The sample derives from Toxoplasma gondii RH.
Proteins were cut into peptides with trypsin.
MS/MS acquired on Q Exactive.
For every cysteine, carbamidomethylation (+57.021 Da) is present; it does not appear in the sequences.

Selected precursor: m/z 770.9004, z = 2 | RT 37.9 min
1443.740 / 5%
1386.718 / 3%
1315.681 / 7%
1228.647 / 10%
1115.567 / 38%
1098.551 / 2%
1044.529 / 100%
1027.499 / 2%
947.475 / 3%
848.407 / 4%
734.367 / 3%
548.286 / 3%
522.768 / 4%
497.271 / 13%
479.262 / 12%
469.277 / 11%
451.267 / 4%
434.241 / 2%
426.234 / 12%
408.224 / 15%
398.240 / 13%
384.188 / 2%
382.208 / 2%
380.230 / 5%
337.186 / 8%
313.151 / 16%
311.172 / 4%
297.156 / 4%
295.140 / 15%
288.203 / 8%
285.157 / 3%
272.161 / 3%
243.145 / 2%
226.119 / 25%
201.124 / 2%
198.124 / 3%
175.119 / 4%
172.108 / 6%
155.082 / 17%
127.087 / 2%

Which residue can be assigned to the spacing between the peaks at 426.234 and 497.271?
The residue matching the gap of 71.037 is alanine (A), residue mass 71.037.

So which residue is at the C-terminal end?
R = arginine.

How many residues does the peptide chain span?
Peptide length = 14 residues.

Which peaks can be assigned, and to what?
175.119 is y1 +R | 288.203 is y2 +I | 548.286 is y4 +ME | 734.367 is y5 +W | 848.407 is y6 +N | 947.475 is y7 +V | 1044.529 is y8 +P | 522.768 is y8^2+ | 1115.567 is y9 +A | 1228.647 is y10 +L | 1315.681 is y11 +S | 1386.718 is y12 +A | 1443.740 is y13 +G | 155.082 is b2 +PG | 226.119 is b3 +A | 313.151 is b4 +S | 426.234 is b5 +L | 497.271 is b6 +A | 1027.499 is y8-17 | 295.140 is b4-18 | 408.224 is b5-18 | 479.262 is b6-18 | 127.087 is a2 | 198.124 is a3 | 285.157 is a4 | 398.240 is a5 | 469.277 is a6 | 201.124 is int(SL) | 272.161 is int(ASL) | 311.172 is int(PVN) | 382.208 is int(APVN)

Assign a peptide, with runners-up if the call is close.
1. PGASLAPVNWMEIR: very strong, 99%